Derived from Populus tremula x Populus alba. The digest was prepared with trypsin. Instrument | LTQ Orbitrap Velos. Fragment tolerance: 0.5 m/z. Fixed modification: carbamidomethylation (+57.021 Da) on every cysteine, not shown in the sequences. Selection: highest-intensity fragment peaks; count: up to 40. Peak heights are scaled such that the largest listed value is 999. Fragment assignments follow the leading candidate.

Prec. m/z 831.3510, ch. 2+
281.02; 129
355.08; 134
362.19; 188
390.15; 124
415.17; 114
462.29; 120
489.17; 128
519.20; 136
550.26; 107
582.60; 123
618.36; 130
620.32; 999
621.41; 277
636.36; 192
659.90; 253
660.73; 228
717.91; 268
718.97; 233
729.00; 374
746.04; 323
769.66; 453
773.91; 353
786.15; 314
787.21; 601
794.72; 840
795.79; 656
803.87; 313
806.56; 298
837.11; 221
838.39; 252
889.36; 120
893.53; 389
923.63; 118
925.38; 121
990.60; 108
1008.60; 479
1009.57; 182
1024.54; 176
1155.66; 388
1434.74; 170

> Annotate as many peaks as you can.
489.17 -> b4-18; 620.32 -> y5; 621.41 -> y5 13C; 636.36 -> b5-18; 659.90 -> y11^2; 806.56 -> y7; 838.39 -> b7-18; 893.53 -> y8; 925.38 -> b8-18; 990.60 -> y9-18; 1008.60 -> y9; 1009.57 -> y9 13C; 1024.54 -> b9-18; 1155.66 -> y10

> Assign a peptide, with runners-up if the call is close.
EVDYM[+15.9949]DSSVTENTR
Est. probability: 99%